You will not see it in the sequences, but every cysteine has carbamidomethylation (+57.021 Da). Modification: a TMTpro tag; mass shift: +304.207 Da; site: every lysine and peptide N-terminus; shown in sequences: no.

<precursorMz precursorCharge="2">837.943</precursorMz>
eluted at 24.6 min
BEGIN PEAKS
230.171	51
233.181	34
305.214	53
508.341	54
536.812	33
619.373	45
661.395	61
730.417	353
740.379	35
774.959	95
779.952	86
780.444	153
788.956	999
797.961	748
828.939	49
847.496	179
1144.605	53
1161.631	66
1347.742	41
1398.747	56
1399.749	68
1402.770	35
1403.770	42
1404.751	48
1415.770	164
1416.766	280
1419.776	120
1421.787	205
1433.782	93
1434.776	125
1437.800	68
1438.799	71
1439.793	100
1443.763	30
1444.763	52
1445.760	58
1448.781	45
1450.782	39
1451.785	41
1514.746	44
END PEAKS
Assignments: y2+ = 508.341, y5+ = 847.496, b3+ = 661.395, y3-NH3+ = 619.373, y7-H3PO4++ = 536.812, b4-H3PO4+ = 730.417, precursor-H3PO4++ = 788.956, precursor-H2O++ = 828.939, intact tag = 305.214
Likeliest peptide: AERS(ph)PNQGK [99%]
Formula: C55[13C]14H118N17[15N]4O24P; Bond coverage: 3 of 8; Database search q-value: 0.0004; Source protein: Ribosome-binding protein 1 (RRBP1, Q9P2E9); Position in protein: 530-538; Protein's organism: Homo sapiens; Order taken from the database: A1-R3, P5-Q7, G8-K9

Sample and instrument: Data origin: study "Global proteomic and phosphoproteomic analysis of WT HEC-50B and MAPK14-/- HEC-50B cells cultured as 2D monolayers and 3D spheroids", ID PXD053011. The origin of the sample is Homo sapiens. Experimental condition: strain: HEC-50B; material: cells; time: 12 days culture; extract: phosphopeptides (Fe-NTA enrichment); mixed conditions: wild type and MAPK14 knockout, 2D monolayer and 3D spheroid; fraction: 2. Proteolysis: trypsin. The measurements used Orbitrap Exploris 480 as the mass spectrometer and HCD for fragmentation.